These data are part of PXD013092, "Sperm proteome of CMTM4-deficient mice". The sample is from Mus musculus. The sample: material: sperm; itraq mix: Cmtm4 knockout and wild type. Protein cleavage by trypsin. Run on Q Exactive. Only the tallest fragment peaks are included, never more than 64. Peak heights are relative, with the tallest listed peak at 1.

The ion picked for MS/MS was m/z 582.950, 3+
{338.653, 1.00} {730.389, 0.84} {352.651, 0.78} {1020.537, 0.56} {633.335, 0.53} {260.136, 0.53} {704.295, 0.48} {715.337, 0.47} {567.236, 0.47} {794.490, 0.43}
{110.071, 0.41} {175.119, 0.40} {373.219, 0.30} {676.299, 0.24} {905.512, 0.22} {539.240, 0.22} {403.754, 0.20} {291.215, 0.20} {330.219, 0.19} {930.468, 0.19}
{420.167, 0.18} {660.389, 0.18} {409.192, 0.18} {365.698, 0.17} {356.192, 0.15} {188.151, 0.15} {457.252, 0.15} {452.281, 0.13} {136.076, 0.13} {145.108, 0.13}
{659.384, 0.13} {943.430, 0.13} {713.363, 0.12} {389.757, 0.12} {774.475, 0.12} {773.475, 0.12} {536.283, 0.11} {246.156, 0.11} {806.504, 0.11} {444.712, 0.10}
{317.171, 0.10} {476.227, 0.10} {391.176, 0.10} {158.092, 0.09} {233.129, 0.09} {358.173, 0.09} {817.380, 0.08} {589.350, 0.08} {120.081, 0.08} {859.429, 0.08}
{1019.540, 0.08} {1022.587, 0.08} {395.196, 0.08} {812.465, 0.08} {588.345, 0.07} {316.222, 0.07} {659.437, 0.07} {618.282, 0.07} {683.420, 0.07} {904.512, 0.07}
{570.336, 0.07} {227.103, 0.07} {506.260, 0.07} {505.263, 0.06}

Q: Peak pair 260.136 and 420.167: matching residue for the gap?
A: Delta = 160.031; match: cysteine (C) with carbamidomethylation (residue mass 160.031).

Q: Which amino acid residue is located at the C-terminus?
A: Arginine (R).

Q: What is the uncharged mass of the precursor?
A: Take the m/z, subtract 1.00728, multiply what remains by 3, and you get 1745.828 Da.

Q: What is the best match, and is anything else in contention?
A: [+144.1021]-DC[+57.0215]FHLAEPPYPTR, 0.99

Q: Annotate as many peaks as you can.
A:
110.071  immonium H
120.081  immonium F
136.076  immonium Y
145.108  cleaved tag
158.092  y1-NH3
175.119  y1
227.103  int EP
260.136  b1
317.171  y5^2
352.651  b4^2
356.192  y3-NH3
365.698  y6^2
373.219  y3
409.192  b5^2
420.167  b2
444.712  b6^2
536.283  y4
539.240  a3
567.236  b3
633.335  y5
676.299  a4
704.295  b4
713.363  y6-NH3
730.389  y6
817.380  b5
859.429  y7
930.468  y8

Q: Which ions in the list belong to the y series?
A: y1, y3, y4, y5, y6, y7 and y8.

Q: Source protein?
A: Anthrax toxin receptor-like (Antxrl, Q8BVM2), residues 530 to 542.

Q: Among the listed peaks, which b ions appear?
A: b1, b2, b3, b4, b5 and b6.

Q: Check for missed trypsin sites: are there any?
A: Zero missed sites.